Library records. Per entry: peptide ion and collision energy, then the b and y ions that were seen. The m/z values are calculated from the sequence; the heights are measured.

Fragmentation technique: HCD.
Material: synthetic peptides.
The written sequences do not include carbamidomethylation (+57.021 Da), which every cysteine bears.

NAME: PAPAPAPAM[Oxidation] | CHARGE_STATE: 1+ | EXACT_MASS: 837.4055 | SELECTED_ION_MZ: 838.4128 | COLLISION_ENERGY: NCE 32
m/z intensidade atribuição
166.053 16 y1
169.097 53 b2
237.090 8 y2
266.150 61 b3
334.143 62 y3
337.187 100 b4
434.240 21 b5
502.233 15 y5
505.277 30 b6
670.323 23 y7
673.367 28 b8
$$$$

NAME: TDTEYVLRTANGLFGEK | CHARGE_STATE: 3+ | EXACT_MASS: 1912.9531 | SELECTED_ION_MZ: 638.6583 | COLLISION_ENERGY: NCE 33
m/z intensidade atribuição
147.113 31 y1
217.082 62 b2
276.155 5 y2
318.130 11 b3
333.177 28 y3
447.172 2 b4
480.245 31 y4
546.793 10 y10 2+
593.329 6 y5
603.336 29 y11 2+
650.351 10 y6
652.870 36 y12 2+
734.401 100 y13 2+
764.394 9 y7
798.923 37 y14 2+
835.431 6 y8
849.446 80 y15 2+
906.960 22 y16 2+
936.479 9 y9
978.489 7 b8
1092.580 6 y10
$$$$

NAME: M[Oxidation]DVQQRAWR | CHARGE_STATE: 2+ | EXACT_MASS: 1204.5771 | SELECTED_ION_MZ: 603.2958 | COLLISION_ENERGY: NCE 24
m/z intensidade atribuição
175.119 14 y1
263.070 2 b2
361.198 2 y2
362.138 4 b3
422.730 2 y6 2+
423.200 2 b7 2+
432.235 3 y3
472.265 100 y7 2+
774.356 4 b6
1031.473 9 b8
$$$$

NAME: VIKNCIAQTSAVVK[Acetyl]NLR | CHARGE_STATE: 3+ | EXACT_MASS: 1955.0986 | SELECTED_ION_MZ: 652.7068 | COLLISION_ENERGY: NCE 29
m/z intensidade atribuição
175.119 14 y1
213.160 35 b2
288.203 3 y2
308.168 2 b5 2+
336.214 16 y5 2+
385.748 12 y6 2+
402.246 27 y3
514.781 11 b9 2+
572.352 67 y4
579.336 3 y10 2+
593.816 3 b11 2+
615.328 11 b5
671.420 100 y5
728.412 11 b6
770.488 72 y6
799.449 18 b7
841.525 63 y7
927.508 9 b8
928.557 58 y8
1029.605 44 y9
1157.664 13 y10
1186.625 5 b11
$$$$

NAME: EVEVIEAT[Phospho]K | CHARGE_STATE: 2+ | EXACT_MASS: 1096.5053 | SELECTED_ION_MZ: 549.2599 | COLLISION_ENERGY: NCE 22
m/z intensidade atribuição
147.113 3 y1
229.118 24 b2
321.149 3 y5 2+
328.127 4 y2
358.161 12 b3
370.683 3 y6 2+
399.164 14 y3
435.204 7 y7 2+
457.229 7 b4
484.739 2 y8 2+
528.207 50 y4
570.313 3 b5
641.291 100 y5
740.359 39 y6
869.402 59 y7
$$$$

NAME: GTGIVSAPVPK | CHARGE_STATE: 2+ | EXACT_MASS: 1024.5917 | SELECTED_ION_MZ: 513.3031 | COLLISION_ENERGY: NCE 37
m/z intensidade atribuição
147.113 6 y1
159.076 9 b2
216.098 7 b3
244.166 100 y2
329.182 6 b4
343.234 2 y3
428.250 1 b5
440.287 26 y4
511.324 11 y5
598.356 37 y6
697.424 43 y7
810.508 2 y8
867.530 7 y9
$$$$

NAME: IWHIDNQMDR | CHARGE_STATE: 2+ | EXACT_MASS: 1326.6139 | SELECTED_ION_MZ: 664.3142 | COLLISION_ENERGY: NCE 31
m/z intensidade atribuição
175.119 16 y1
300.171 5 b2
421.186 3 y3
437.230 36 b3
514.733 100 y8 2+
550.314 1 b4
607.772 18 y9 2+
663.288 24 y5
665.341 3 b5
778.315 51 y6
891.399 64 y7
1028.458 46 y8
1214.537 3 y9
$$$$

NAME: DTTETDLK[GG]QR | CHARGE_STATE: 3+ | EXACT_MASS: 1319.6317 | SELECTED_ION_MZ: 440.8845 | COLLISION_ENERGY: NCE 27
m/z intensidade atribuição
175.119 24 y1
217.082 48 b2
273.161 11 y3 2+
303.178 100 y2
318.130 2 b3
329.703 27 y4 2+
387.217 5 y5 2+
437.741 34 y6 2+
447.172 15 b4
502.262 10 y7 2+
545.315 93 y3
548.220 2 b5
552.786 36 y8 2+
603.310 3 y9 2+
658.399 35 y4
663.247 3 b6
773.426 41 y5
874.474 90 y6
1003.517 7 y7
$$$$